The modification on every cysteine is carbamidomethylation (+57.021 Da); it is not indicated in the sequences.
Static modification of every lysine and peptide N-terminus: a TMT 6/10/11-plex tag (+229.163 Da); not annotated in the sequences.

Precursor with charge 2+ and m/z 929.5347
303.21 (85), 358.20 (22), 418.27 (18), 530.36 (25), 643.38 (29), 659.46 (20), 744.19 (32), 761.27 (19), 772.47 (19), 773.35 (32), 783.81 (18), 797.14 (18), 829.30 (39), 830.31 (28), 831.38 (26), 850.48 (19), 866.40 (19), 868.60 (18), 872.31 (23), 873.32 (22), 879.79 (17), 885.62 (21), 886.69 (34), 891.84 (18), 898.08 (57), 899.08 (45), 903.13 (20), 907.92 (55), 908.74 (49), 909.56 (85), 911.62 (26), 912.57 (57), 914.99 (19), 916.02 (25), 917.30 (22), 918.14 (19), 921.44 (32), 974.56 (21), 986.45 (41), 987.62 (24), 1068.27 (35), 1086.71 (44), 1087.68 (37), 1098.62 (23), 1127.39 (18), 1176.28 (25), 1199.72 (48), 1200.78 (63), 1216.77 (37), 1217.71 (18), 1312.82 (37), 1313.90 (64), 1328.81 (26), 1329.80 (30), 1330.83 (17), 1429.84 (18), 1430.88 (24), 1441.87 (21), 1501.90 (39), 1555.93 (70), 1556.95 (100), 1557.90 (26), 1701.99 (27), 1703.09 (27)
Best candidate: QATLTQTLLIQN[+0.9840]GAR 98%
Calculated monoisotopic mass: 1857.0523 Da
Precursor mass error: +1.4 ppm
Backbone bonds with an ion: 11 of 14
Measured neutral mass: 1857.055 Da
Residues the ladder does not order: T5-Q6, G13-R15
Fragment ions: y3 at 303.21; y4 at 418.27; y6 at 659.46; y7 at 772.47; y8 at 885.62; y9 at 986.45; y12 at 1328.81; y13 at 1429.84; b1 at 358.20; b3 at 530.36; b4 at 643.38; b8 at 1086.71; b9 at 1199.72; b10 at 1312.82; b12 at 1555.93; y9 isotope at 987.62; b8 isotope at 1087.68

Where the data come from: Sample source (organism): Homo sapiens. Digestion was done with trypsin. The spectra come from Orbitrap Fusion, and fragmentation was by CID. Fragments were measured at unit resolution, so match them within 0.5 m/z.